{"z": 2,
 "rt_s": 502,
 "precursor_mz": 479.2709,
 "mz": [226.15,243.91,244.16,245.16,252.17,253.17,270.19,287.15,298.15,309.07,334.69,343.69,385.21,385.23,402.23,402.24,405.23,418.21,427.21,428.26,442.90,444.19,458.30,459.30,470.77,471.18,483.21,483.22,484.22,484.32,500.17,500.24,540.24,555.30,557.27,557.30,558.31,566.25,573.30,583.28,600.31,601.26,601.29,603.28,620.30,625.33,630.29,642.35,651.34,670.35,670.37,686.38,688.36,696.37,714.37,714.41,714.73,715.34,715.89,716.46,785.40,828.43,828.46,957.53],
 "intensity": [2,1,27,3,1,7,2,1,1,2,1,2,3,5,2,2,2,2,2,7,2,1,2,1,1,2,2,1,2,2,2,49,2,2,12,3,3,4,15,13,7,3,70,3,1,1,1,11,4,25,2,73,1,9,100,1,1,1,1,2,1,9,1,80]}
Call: LRDDTLPK
Est. probability: 98%
Other possibilities: none found
Modified residues: none
Chemical formula: C41H72N12O14
Theoretical neutral mass: 956.5291 Da
Error: -1.9 ppm
Bond coverage: 5 of 7
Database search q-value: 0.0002
Neutral mass: 956.527 Da
Annotated peaks:
226.15	y2-H2O
244.16	y2
253.17	b2-NH3
270.19	b2
385.23	b3
458.30	y4
470.77	p-NH3++
483.22	b4-NH3
500.24	b4
555.30	y5-H2O
573.30	a5
583.28	b5-H2O
601.29	b5
670.35	y6-H2O
686.38	a6
688.36	y6
696.37	b6-H2O
714.37	b6
957.53	p

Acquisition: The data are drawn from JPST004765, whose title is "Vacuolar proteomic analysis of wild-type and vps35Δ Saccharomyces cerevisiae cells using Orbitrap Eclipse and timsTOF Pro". Taxonomy: Saccharomyces cerevisiae. The proteins underwent trypsin digestion.